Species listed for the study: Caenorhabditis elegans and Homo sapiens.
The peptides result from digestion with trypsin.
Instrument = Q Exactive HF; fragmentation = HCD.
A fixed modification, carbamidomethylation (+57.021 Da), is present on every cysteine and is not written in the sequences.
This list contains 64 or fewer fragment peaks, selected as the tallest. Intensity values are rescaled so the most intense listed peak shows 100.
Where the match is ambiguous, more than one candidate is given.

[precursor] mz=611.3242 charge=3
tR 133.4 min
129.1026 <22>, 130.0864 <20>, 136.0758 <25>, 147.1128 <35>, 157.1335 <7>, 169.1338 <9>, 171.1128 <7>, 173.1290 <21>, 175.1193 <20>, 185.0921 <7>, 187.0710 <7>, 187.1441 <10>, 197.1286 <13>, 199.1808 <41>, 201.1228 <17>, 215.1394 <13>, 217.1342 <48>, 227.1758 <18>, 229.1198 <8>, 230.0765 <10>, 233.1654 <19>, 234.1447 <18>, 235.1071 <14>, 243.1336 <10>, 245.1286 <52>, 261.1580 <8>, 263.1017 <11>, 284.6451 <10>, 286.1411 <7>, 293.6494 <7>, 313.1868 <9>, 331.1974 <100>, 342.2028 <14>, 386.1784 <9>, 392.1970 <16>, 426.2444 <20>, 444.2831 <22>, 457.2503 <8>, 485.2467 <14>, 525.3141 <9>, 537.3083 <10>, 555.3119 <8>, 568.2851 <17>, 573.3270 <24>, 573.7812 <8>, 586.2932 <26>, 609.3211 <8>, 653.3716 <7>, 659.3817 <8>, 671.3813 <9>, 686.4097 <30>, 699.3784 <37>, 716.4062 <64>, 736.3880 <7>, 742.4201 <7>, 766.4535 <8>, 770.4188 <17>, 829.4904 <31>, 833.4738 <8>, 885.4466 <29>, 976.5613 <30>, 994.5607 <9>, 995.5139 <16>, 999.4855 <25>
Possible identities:
1. DRNVTLADNFLELPSK [0.99]
Modified residues: none
Monoisotopic mass: 1830.9476 Da
Precursor error: +1.7 ppm
Matched intensity: 56%
Bond coverage: 13 of 15
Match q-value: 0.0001
From protein: Bromo domain-containing protein (pbrm-1, G5EEY5)
Precursor neutral mass: 1830.951 Da
Residues the ladder does not order: D1-N3
Assigned peaks: y3 at 331.1974, b6 at 699.3784, y1 at 147.1128, y6 at 686.4097, b8 at 885.4466, b5 at 586.2932, b9 at 999.4855, y5 at 573.3270, y1-18 at 129.1026, y4 at 444.2831, int VT-28 at 173.1290, y1-17 at 130.0864, int FL-28 at 233.1654, y2 at 234.1447, b5-18 at 568.2851, int VT at 201.1228, b7 at 770.4188, b4 at 485.2467, int TL-18 at 197.1286, int TL at 215.1394, int LE at 243.1336, b5-18^2 at 284.6451, int TL-28 at 187.1441, int DN at 230.0765, y3-18 at 313.1868, a6 at 671.3813, b3 at 386.1784, b10^2 at 573.7812, a4 at 457.2503, int FL at 261.1580, y5-18 at 555.3119, y7 at 833.4738, int PS at 185.0921, b5^2 at 293.6494, int AD at 187.0710, a7 at 742.4201